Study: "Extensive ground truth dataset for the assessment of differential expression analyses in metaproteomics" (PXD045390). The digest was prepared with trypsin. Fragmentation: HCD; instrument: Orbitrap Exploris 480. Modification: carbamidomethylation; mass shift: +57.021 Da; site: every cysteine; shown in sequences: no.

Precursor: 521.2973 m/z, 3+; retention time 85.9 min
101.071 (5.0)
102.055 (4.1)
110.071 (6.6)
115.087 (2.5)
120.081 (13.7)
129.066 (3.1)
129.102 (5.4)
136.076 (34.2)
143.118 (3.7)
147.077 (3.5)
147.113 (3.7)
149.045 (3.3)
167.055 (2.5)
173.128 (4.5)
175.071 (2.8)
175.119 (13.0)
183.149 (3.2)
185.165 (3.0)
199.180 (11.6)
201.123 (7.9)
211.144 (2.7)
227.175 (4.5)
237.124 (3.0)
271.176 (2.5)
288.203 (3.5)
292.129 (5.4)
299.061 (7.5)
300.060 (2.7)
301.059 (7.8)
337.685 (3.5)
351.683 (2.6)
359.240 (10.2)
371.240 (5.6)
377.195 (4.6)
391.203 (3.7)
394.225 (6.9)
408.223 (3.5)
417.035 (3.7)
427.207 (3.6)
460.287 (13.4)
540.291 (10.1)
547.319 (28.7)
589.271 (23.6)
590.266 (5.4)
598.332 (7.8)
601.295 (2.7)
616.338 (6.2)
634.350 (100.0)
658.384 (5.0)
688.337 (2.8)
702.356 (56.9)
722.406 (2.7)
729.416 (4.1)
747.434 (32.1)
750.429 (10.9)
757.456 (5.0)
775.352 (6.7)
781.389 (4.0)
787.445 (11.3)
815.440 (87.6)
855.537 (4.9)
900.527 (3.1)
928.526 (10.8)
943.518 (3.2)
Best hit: GYRPDLLISSTALR
Certainty: 0.99
Not ruled out: none
Modifications: none
Elemental formula: C69H116N20O21
Calculated mass: 1560.8624 Da
Precursor mass error: +4.9 ppm
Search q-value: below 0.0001
Precursor neutral mass: 1560.870 Da
Residues whose order the peaks leave open: G1-R3, P4-D5
Assigned peaks:
175.119 y1
288.203 y2
359.240 y3
460.287 y4
547.319 y5
634.350 y6
747.434 y7
377.195 b3
589.271 b5
702.356 b6
351.683 b6^2
815.440 b7
408.223 b7^2
928.526 b8
271.176 y2-NH3
616.338 y6-H2O
787.445 a7
900.527 a8
147.077 internal SS-CO
173.128 internal IS-CO
175.071 internal SS
199.180 internal LL-CO
201.123 internal IS
227.175 internal LL
136.076 Y immonium